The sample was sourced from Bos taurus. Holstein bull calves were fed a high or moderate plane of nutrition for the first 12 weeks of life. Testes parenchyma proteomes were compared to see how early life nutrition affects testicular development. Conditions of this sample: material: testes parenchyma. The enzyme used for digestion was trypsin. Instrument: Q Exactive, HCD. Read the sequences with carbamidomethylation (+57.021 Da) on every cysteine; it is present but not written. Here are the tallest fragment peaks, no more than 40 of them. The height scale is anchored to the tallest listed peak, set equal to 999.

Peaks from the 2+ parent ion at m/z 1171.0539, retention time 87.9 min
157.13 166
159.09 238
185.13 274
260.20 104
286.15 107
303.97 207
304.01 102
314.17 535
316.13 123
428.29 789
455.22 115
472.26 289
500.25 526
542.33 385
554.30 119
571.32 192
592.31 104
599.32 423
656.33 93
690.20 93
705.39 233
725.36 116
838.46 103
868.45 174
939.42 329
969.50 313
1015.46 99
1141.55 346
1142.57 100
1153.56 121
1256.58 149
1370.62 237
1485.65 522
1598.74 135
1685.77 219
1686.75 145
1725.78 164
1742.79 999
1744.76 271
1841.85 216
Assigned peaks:
* 260.20 = y2
* 428.29 = y4
* 542.33 = y5
* 705.39 = y6
* 868.45 = y7
* 969.50 = y8
* 1141.55 = y10
* 1256.58 = y11
* 1370.62 = y12
* 1485.65 = y13
* 1598.74 = y14
* 1685.77 = y15
* 1742.79 = y16
* 1841.85 = y17
* 185.13 = b2
* 314.17 = b3
* 500.25 = b4
* 599.32 = b5
* 656.33 = b6
* 1725.78 = y16-NH3
* 725.36 = b7-H2O
* 838.46 = b8-H2O
* 157.13 = a2
* 472.26 = a4
* 571.32 = a5
* 286.15 = int(WV)
* 316.13 = int(EW)
* 159.09 = imm(W)
Peptide: ALEWVGSIDNDGDTYYNPALK [fair]